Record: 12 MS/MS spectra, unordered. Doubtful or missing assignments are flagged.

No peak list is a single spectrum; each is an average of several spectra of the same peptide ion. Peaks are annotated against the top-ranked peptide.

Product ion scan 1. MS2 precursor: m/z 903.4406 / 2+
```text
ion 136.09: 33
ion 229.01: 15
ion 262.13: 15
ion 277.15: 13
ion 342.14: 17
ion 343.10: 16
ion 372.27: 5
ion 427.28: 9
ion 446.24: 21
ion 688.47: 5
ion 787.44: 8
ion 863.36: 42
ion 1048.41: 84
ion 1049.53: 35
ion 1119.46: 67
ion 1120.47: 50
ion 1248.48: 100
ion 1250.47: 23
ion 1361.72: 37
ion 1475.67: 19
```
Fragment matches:
1048.41,y9
1119.46,y10
1248.48,y11
1361.72,y12
787.44,y7-H2O
427.28,b4-H2O
1049.53,y9 iso1
1120.47,y10 iso1
Proposed peptides:
#1 ALM(+15.99)LIEAWGESGDELR - 90%
Mods: oxidation on M3
Matched intensity: 64%
Cleavages seen: 4 of 15
Residues whose order the peaks leave open: A1-L4, W8-R16

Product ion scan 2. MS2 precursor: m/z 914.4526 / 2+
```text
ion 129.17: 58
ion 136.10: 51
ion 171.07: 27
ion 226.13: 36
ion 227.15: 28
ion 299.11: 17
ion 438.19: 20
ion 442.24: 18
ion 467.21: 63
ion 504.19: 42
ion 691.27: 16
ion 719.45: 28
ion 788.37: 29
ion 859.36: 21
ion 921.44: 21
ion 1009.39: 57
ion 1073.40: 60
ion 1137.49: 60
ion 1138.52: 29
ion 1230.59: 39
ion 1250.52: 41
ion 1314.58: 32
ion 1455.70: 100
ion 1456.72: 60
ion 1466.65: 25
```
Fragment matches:
467.21,y3
1073.40,y8
1314.58,y10
1230.59,b11-H2O
136.10,immonium Y
Proposed peptides:
#1 AILSELQMM(+15.99)NTIEYR - 30%
#2 AILSELQM(+15.99)MNTIEYR - 25%
#3 other - 45%

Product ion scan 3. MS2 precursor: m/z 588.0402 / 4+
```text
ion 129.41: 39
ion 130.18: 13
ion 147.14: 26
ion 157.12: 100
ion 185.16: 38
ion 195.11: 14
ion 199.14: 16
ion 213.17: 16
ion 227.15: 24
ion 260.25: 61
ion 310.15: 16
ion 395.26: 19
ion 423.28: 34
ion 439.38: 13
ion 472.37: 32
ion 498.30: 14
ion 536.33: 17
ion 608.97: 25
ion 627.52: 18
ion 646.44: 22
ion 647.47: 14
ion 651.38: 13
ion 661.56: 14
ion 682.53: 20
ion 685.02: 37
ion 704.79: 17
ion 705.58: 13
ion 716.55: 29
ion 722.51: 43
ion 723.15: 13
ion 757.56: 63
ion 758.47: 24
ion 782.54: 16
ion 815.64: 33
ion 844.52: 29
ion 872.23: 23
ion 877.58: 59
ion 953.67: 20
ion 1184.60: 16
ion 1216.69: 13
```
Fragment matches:
147.14,y1
260.25,y2
472.37,y4
757.56,y7
844.52,y8
815.64,y15++
872.23,y16++
646.44,y18+++
722.51,y20+++
185.16,b2
157.12,a2
395.26,b4-H2O or y11+++
627.52,b12++ or y17+++
685.02,b13++ or y19+++
758.47,y7 iso1
Proposed peptides:
#1 ALLDGHIDMLSSDHSPSTPDLK - 99%
Mods: none
Matched intensity: 53%
Cleavages seen: 9 of 21
Residues whose order the peaks leave open: A1-L2, L3-D4, G5-H6, D8-H14, P16-T18, P19-D20

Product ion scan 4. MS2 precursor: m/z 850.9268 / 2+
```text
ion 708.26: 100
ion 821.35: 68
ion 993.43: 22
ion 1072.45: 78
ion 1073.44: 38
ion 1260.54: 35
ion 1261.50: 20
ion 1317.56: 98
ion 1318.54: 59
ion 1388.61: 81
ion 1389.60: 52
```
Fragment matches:
708.26,y6
821.35,y7
1072.45,y9
1260.54,y11
1317.56,y12
1388.61,y13
993.43,b10
1073.44,y9 iso1
1261.50,y11 iso1
1318.54,y12 iso1
1389.60,y13 iso1
Proposed peptides:
#1 ALQAGTSHNLGQNFSR - 90%
Mods: none
Matched intensity: 100%
Cleavages seen: 6 of 15
Residues whose order the peaks leave open: A1-Q3, T6-S7, H8-N9, G11-R16

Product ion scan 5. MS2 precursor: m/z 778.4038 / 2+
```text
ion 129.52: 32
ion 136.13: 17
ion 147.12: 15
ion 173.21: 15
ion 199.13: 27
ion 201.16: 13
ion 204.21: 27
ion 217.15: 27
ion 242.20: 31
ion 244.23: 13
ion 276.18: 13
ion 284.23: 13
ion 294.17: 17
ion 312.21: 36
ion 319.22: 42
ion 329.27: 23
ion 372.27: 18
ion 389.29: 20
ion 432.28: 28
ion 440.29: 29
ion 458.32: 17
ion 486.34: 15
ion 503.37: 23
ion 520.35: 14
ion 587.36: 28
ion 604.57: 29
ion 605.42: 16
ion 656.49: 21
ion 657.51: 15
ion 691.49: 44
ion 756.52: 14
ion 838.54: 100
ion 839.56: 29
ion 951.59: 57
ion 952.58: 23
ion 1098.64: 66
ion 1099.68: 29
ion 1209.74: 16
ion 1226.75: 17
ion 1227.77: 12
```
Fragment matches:
147.12,y1
204.21,y2
319.22,y3
432.28,y4
503.37,y5
691.49,y7
838.54,y8
951.59,y9
1098.64,y10
1226.75,y11
217.15,b2
458.32,b4
952.58,b8
486.34,y5-NH3
199.13,b2-H2O
312.21,b3-H2O
440.29,b4-H2O
587.36,b5-H2O or y6-NH3
1209.74,y11-NH3 or a11
839.56,y8 iso1
1099.68,y10 iso1
1227.77,y11 iso1
Proposed peptides:
#1 ESIQFIFSTAIDGK - 99%
Mods: none
Matched intensity: 68%
Cleavages seen: 12 of 13
Residues whose order the peaks leave open: E1-S2

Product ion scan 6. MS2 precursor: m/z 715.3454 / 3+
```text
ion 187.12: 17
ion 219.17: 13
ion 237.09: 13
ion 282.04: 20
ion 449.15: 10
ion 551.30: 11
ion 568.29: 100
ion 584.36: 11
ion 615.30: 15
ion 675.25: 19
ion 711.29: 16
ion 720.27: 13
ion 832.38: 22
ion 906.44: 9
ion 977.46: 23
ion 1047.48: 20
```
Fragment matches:
832.38,y7
1047.48,y10
711.29,b6
615.30,y5-NH3
282.04,b3-H2O
Proposed peptides:
#1 EAVFTYAEDAASGSLPLM(+15.99)QK - 60%
#2 other - 40%

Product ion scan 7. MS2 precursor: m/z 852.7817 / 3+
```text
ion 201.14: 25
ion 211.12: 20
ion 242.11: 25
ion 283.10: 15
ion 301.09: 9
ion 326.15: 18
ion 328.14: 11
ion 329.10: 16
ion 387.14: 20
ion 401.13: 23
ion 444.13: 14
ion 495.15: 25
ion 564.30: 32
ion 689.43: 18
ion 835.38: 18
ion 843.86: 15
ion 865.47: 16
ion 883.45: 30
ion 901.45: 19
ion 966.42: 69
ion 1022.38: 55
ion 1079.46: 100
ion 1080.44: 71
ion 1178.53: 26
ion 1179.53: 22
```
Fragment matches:
564.30,y4
283.10,y4++
966.42,y8
1079.46,y9
1178.53,y10
901.45,y16++
1022.38,y18++
242.11,b3
329.10,b4
883.45,b9
495.15,b6-H2O
865.47,b9-H2O
301.09,a4
1080.44,y9 iso1
1179.53,y10 iso1
Proposed peptides:
#1 AAVSALQNQPIVN(+0.98)AVIDGDDIIYR - 80%
#2 other - 20%

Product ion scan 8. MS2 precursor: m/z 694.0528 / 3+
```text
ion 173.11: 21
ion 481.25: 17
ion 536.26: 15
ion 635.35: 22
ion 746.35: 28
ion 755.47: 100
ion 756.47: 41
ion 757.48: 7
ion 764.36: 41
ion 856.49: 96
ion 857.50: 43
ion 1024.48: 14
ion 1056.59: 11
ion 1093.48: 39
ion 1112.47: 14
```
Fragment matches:
755.47,y7
856.49,y8
1056.59,y10
536.26,b5
635.35,b6
764.36,b7
1024.48,b9
481.25,y4-NH3
746.35,b7-H2O
1093.48,b10-H2O
756.47,y7 iso1
857.50,y8 iso1
Proposed peptides:
#1 EIVGHVEPYSITGSLPLIR - 90%
Mods: none
Matched intensity: 92%
Cleavages seen: 6 of 18
Residues whose order the peaks leave open: E1-H5, P8-Y9, S10-I11, G13-R19

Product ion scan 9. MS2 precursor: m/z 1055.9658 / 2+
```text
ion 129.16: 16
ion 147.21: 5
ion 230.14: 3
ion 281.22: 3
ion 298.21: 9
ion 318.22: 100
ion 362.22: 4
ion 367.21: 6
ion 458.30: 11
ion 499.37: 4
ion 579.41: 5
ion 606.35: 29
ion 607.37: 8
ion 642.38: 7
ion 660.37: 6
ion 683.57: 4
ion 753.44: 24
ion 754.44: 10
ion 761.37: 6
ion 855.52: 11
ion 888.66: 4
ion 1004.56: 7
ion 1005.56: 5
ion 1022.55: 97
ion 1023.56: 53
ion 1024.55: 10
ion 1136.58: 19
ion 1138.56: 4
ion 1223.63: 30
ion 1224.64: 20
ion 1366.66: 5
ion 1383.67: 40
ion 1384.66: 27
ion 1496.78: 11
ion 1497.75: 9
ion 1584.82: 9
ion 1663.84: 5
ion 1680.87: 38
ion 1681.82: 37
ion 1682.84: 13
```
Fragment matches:
147.21,y1
606.35,y5
753.44,y6
1022.55,y9
1136.58,y10
1223.63,y11
1383.67,y12
1496.78,y13
1680.87,y15
318.22,b3
129.16,y1-H2O
1004.56,y9-H2O
1366.66,y12-NH3
683.57,y12-H2O++
1663.84,y15-NH3
607.37,y5 iso1
754.44,y6 iso1
1023.56,y9 iso1
1224.64,y11 iso1
1384.66,y12 iso1
1497.75,y13 iso1
1681.82,y15 iso1
Proposed peptides:
#1 AMDLPSLC(+57.02)SNPATFSDC(+57.02)PK - 99%
Mods: carbamidomethylation on C8 and carbamidomethylation on C17
Matched intensity: 83%
Cleavages seen: 10 of 18
Residues whose order the peaks leave open: A1-D3, P5-S6, P11-T13, S15-P18

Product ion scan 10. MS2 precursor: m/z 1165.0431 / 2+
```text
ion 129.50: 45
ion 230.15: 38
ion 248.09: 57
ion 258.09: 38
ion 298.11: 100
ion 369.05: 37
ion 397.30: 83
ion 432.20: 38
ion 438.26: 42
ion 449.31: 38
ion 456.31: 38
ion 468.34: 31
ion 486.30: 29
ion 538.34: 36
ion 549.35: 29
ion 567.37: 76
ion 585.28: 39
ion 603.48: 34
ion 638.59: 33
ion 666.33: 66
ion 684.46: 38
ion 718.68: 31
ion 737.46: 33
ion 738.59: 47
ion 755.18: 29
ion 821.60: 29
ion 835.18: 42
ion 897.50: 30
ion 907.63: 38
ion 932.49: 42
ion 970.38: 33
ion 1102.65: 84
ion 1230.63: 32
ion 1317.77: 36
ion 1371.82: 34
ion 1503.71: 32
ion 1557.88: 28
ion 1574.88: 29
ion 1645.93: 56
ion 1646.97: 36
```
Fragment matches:
248.09,y2
449.31,y4
1102.65,y11
1230.63,y12
1317.77,y13
1503.71,y15
1574.88,y16
1645.93,y17
456.31,b5
585.28,b6
684.46,b7
1557.88,y16-NH3
438.26,b5-H2O
567.37,b6-H2O
737.46,b8-H2O
1646.97,y17 iso1
Proposed peptides:
#1 EGTPAEVAADASKPVAESGISNDN - 90%
Mods: none
Matched intensity: 41%
Cleavages seen: 10 of 23
Residues whose order the peaks leave open: E1-A5, D10-A11, P14-I20, S21-N22, D23-N24

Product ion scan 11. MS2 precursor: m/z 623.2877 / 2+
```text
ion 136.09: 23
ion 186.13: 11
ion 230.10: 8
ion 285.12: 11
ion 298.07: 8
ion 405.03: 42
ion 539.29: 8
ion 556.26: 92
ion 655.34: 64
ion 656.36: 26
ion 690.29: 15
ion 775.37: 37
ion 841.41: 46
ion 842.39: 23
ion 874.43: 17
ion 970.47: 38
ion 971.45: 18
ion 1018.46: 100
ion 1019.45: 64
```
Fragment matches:
556.26,y5
655.34,y6
841.41,y7
970.47,y8
405.03,b3
690.29,b5
539.29,y5-NH3
656.36,y6 iso1
842.39,y7 iso1
971.45,y8 iso1
Proposed peptides:
#1 DC(+57.02)EWVGQVPR - 90%
Mods: carbamidomethylation on C2
Matched intensity: 57%
Cleavages seen: 4 of 9
Residues whose order the peaks leave open: D1-C2, G6-R10

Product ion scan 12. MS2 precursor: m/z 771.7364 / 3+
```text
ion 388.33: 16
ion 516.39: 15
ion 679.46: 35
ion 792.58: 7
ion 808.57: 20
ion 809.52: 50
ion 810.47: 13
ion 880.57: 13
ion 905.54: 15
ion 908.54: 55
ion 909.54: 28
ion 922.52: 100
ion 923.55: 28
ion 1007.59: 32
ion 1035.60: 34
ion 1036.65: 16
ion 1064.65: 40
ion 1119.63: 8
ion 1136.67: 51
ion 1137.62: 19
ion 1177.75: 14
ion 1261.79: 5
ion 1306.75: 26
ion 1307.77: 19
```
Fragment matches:
388.33,y3
516.39,y4
679.46,y5
808.57,y6
922.52,y7
1035.60,y8
1136.67,y9
1306.75,y11
809.52,b9
908.54,b10
1007.59,b11
1064.65,b12
1177.75,b13
905.54,y7-NH3
1119.63,y9-NH3
792.58,b9-NH3
1261.79,b14-NH3
880.57,a10
810.47,b9 iso1
909.54,b10 iso1
923.55,y7 iso1
1036.65,y8 iso1
1137.62,y9 iso1
1307.77,y11 iso1
Proposed peptides:
#1 AIAAHSGSNVVGITINEYQVNR - 99%
Mods: none
Matched intensity: 100%
Cleavages seen: 11 of 21
Residues whose order the peaks leave open: A1-N9, V20-R22

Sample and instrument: Sample origin: Zea mays. Method used for fragmentation: HCD. Expect fragment mass errors of up to 0.5 m/z.